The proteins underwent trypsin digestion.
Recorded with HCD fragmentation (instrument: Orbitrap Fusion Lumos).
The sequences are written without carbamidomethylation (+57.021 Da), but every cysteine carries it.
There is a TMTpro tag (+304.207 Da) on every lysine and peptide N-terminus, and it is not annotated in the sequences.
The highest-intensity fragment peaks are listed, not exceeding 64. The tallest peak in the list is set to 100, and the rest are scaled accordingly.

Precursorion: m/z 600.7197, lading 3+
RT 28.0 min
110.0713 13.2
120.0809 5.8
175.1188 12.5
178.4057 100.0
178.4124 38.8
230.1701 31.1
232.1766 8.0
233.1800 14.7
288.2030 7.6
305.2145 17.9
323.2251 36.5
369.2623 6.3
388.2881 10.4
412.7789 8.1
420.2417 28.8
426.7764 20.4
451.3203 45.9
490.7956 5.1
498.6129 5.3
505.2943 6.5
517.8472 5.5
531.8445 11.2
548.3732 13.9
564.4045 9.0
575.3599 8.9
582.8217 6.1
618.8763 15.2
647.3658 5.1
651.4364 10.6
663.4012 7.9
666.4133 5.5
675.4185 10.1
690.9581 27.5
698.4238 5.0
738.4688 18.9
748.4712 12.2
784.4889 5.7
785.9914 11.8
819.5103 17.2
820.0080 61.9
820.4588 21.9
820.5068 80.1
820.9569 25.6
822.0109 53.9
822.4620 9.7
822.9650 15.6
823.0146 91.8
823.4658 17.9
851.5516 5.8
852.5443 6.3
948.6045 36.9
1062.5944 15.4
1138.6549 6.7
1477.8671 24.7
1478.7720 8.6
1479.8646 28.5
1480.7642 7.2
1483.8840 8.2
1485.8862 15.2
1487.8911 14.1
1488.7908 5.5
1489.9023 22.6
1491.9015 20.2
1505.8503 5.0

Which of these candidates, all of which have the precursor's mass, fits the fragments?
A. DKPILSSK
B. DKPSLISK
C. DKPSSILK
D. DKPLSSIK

Answer: D (DKPLSSIK).

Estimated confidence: confident, 99%
Fragment matches: y1 at 451.32, y2 at 564.40, y3 at 651.44, y4 at 738.47, y5 at 851.55, y6 at 948.60, y7^2 at 690.96, b1 at 420.24, b2 at 852.54, b2^2 at 426.78, b4^2 at 531.84, b5^2 at 575.36, b6^2 at 618.88, b7^2 at 675.42, b7-H2O^2 at 666.41, intact tag at 305.21